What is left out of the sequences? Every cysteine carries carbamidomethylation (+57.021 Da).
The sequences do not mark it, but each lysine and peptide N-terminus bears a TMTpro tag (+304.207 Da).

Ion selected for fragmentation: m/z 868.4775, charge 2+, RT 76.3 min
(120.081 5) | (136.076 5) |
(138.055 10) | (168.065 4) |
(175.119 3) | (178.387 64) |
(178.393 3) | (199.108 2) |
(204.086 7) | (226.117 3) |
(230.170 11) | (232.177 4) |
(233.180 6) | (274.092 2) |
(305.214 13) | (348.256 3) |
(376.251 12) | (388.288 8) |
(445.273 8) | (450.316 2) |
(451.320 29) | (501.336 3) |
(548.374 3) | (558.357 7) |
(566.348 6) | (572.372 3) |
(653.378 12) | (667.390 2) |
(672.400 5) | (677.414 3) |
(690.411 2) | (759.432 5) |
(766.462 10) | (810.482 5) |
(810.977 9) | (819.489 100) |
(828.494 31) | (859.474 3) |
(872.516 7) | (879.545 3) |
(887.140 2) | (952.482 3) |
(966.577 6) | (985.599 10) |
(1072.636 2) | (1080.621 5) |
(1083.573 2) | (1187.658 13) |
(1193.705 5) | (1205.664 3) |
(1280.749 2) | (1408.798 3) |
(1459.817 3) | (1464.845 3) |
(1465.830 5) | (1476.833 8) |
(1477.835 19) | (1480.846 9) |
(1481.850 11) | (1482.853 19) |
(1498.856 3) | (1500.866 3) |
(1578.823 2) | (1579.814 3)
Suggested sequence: AS(ph)INSLLSDK
P(correct): 99%
PTMs: phosphorylation on S2; Formula: C60[13C]14H129N14[15N]4O26P; Bonds covered: 9 of 9; Source protein: Copper-transporting ATPase 1 (Atp7a, Q64430); Residues: 1453-1462
Peak labels: [(305.214, "whole tag"), (348.256, "a1"), (376.251, "b1"), (445.273, "b2-H3PO4"), (451.320, "y1"), (558.357, "b3-H3PO4"), (566.348, "y2"), (653.378, "y3"), (672.400, "b4-H3PO4"), (759.432, "b5-H3PO4"), (766.462, "y4"), (819.489, "parent-H3PO4^2+"), (859.474, "parent-H2O^2+"), (872.516, "b6-H3PO4"), (879.545, "y5"), (952.482, "b6-H2O"), (966.577, "y6"), (985.599, "b7-H3PO4"), (1072.636, "b8-H3PO4"), (1080.621, "y7"), (1083.573, "b7"), (1187.658, "b9-H3PO4"), (1193.705, "y8")]

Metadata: Sample: Mus musculus. Recorded for this sample: strain: Collaborative Cross strains (mixed in multiplex); material: kidney; treatment: fasted 6 hours; extract: Fe-NTA phosphopeptide enrichment; multiplexed samples: male and female mice of 58 Collaborative Cross strains plus pooled reference. Digestion: trypsin. The peptide ions were fragmented by HCD.